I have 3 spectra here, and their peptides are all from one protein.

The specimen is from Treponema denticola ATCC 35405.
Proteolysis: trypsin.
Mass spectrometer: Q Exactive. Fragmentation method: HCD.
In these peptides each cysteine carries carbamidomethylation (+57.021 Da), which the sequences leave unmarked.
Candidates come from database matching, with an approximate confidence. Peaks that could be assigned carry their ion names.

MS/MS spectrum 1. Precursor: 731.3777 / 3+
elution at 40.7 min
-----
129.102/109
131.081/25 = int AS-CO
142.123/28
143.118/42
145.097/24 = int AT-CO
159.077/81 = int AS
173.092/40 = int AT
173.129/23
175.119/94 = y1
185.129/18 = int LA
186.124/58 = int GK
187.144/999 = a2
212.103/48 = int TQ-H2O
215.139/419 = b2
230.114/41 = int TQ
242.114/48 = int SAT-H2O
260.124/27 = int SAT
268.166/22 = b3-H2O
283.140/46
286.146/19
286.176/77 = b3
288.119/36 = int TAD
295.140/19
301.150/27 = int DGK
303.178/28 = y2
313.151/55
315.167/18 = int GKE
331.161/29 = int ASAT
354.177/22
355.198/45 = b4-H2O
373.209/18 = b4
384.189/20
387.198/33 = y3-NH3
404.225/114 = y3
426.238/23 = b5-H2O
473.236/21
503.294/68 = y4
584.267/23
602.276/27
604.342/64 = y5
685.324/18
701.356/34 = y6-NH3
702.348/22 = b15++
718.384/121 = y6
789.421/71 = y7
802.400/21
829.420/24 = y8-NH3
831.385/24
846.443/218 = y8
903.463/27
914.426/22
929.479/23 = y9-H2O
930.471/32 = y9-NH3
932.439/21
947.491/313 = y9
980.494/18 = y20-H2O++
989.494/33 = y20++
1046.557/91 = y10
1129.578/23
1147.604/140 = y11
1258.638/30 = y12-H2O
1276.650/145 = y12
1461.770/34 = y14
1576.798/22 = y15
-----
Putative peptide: TLASATADGKETVTGANTVTQR
Est. probability: 99%

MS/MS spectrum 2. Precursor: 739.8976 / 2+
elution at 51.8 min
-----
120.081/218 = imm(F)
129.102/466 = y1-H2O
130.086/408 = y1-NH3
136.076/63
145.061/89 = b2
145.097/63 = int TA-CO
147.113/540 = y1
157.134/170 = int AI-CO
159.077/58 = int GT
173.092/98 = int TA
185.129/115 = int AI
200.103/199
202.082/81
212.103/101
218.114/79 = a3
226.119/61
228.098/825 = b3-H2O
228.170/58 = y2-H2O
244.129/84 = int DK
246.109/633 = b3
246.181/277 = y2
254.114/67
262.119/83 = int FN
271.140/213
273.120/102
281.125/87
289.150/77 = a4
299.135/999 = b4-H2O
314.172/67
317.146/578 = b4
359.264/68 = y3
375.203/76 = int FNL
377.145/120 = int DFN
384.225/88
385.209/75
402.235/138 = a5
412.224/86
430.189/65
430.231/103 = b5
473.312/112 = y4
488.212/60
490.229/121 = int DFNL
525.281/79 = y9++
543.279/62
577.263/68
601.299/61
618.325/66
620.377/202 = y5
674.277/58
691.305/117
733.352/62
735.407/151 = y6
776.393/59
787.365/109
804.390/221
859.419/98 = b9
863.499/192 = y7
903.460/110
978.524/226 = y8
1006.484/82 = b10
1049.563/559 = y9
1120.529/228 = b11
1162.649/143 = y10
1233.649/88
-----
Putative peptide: SGTAIADKDFNLVK
Est. probability: 99%

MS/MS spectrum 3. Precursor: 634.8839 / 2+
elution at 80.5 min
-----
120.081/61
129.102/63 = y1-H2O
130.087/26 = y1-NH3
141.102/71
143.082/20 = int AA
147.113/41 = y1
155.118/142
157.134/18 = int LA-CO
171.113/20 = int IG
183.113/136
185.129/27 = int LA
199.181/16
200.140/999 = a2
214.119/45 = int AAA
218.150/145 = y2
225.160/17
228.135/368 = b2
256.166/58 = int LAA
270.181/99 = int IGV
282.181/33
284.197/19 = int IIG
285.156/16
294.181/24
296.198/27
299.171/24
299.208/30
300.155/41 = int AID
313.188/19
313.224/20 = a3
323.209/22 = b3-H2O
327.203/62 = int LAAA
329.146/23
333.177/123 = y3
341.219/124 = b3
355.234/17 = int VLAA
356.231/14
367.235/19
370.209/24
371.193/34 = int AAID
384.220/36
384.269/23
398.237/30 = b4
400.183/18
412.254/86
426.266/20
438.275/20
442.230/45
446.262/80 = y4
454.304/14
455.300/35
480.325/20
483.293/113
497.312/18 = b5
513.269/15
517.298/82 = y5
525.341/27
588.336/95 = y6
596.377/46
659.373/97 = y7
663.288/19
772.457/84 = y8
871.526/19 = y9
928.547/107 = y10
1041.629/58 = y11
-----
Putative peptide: NIIGVLAAAIDAK
Est. probability: 99%

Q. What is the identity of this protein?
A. Methyl-accepting chemotaxis protein (TDE_2549, Q73JZ0).

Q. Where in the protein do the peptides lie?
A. NIIGVLAAAIDAK (167-179), SGTAIADKDFNLVK (202-215), TLASATADGKETVTGANTVTQR (472-493).

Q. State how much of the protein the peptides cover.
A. Sequence coverage is 7% (49 of 699 residues).